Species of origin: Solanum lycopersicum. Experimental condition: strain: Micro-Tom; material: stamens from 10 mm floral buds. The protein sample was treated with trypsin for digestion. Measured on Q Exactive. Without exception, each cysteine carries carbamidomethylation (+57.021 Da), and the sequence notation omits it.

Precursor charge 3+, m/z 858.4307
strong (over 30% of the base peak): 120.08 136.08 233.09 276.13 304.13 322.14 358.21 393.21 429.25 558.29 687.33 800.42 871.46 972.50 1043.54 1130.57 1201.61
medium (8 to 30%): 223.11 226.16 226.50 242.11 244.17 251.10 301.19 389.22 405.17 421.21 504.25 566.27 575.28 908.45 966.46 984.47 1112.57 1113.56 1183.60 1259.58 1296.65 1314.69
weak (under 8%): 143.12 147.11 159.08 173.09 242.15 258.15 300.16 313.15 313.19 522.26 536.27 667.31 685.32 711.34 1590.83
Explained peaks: 147.11 -> y1 +K, 244.17 -> y2 +P, 301.19 -> y3 +G, 358.21 -> y4 +G, 429.25 -> y5 +A, 558.29 -> y6 +E, 687.33 -> y7 +E, 800.42 -> y8 +I, 871.46 -> y9 +A, 972.50 -> y10 +T, 1043.54 -> y11 +A, 1130.57 -> y12 +S, 1201.61 -> y13 +A, 1314.69 -> y14 +L, 251.10 -> b2 +YS, 322.14 -> b3 +A, 421.21 -> b4 +V, 522.26 -> b5 +T, 685.32 -> b6 +Y, 984.47 -> b9 +ADL, 226.16 -> y2-H2O, 1183.60 -> y13-H2O, 233.09 -> b2-H2O, 304.13 -> b3-H2O, 504.25 -> b5-H2O, 667.31 -> b6-H2O, 966.46 -> b9-H2O, 223.11 -> a2, 393.21 -> a4, 159.08 -> internal-SA, 173.09 -> internal-AT, 242.15 -> internal-QL, 258.15 -> internal-SAV, 276.13 -> internal-FQ, 300.16 -> internal-ADL, 313.19 -> internal-QLA, 389.22 -> internal-LFQ, 120.08 -> imm. F, 136.08 -> imm. Y
Putative peptide: YSAVTYADLFQLASATAIEEAGGPK
Confidence in the match: 99%
Modified residues: none
Formula: C116H177N27O39
Bonds covered: 20 of 24
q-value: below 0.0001
Measured neutral mass: 2572.270 Da